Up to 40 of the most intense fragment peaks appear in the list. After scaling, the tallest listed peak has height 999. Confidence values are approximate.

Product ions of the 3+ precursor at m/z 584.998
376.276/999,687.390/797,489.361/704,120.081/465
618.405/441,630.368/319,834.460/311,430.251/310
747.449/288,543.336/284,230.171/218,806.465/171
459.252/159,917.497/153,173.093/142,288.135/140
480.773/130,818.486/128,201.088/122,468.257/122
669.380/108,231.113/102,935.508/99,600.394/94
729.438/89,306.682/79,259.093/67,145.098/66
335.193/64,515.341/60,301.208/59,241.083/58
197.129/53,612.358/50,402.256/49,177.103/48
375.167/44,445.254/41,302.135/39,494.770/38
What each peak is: {"376.276": "y1+ +K[+229.1629]", "489.361": "y2+ +L", "618.405": "y3+ +E", "747.449": "y4+ +E", "818.486": "y5+ +A", "301.208": "b1+ +[+229.1629]-A", "430.251": "b2+ +E", "543.336": "b3+ +I", "630.368": "b4+ +S", "687.390": "b5+ +G", "834.460": "b6+ +F", "935.508": "b7+ +T", "600.394": "y3-H2O+", "729.438": "y4-H2O+", "612.358": "b4-H2O+", "669.380": "b5-H2O+", "917.497": "b7-H2O+", "402.256": "a2+", "515.341": "a3+", "806.465": "a6+", "145.098": "internal-TA-CO", "173.093": "internal-TA", "201.088": "internal-AE", "241.083": "internal-EE-H2O", "259.093": "internal-EE", "302.135": "internal-TAE", "120.081": "imm. F", "230.171": "cleaved tag"}
Candidate sequences:
- [+229.1629]-AEISGFTAEELK[+229.1629] (confidence 99%)
Modifications: a TMT 6/10/11-plex tag on the N-terminus and a TMT 6/10/11-plex tag on K12 | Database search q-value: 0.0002 | Organism: Drosophila melanogaster | Order not fixed by the main ion series: none

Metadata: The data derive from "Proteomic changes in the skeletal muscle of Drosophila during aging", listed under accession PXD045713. Sample from Drosophila melanogaster. Recorded for this sample: run type: fraction series; strain: w1118; material: thorax (skeletal muscle), male; mixed conditions: age 1 week and 8 weeks; fraction: 12. For digestion, trypsin was used. The fragmentation method was HCD, and the measurements were made on Orbitrap Fusion.